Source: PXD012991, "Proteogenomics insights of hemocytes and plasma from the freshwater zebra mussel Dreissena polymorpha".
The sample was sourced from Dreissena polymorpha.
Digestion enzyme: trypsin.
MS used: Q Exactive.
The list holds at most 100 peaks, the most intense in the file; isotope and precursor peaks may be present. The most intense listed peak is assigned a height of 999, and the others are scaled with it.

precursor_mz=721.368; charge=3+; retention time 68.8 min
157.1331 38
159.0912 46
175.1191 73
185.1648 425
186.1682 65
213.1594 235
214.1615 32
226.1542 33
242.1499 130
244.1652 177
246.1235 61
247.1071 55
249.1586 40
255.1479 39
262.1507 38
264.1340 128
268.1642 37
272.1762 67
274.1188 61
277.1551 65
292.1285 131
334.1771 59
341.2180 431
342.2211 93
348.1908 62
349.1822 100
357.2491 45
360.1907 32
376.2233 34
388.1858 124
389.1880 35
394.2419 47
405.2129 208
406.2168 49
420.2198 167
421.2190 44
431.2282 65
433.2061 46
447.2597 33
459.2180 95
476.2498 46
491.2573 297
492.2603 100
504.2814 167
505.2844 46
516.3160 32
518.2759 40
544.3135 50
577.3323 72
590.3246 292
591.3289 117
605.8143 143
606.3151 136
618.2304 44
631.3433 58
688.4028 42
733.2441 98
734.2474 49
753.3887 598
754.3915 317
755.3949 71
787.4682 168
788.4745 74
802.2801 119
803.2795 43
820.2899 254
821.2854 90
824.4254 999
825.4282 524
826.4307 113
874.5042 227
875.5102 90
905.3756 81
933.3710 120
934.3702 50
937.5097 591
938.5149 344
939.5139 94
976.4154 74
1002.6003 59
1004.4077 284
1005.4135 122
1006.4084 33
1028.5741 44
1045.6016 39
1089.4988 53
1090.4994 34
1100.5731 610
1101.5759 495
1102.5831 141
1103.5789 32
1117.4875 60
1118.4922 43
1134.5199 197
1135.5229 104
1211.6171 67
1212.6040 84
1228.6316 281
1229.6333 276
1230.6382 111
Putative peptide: RC[+57.0215]EGDDSIAIK[+43.0058]SPIGYLPK
Reliability: 0.90
PTMs: carbamidomethylation on C2 and carbamylation on K11
Formula: C93H152N26O31S
Matched intensity: 18%
Cleavages seen: 10 of 18
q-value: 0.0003
Organism: Dreissena polymorpha
Neutral mass: 2161.082 Da
Stretches of unproven order: R1-D5, D6-S7, P13-I14, G15-Y16, P18-K19
Peak identities: y2-H2O = 226.1542; y2 = 244.1652; y3 = 357.2491; y7 2+ = 394.2419; y5 = 577.3323; b5 = 618.2304; y7 = 787.4682; y7 M+1 = 788.4745; b7-H2O = 802.2801; b7-H2O M+1 = 803.2795; b7 = 820.2899; y8 = 874.5042; y8 M+1 = 875.5102; a8 = 905.3756; b8 = 933.3710; b8 M+1 = 934.3702; a9 = 976.4154; b9 = 1004.4077; b9 M+1 = 1005.4135; b9 M+2 = 1006.4084; y9-NH3 = 1028.5741; y9 = 1045.6016; a10 = 1089.4988; a10 M+1 = 1090.4994; b10 = 1117.4875; b10 M+1 = 1118.4922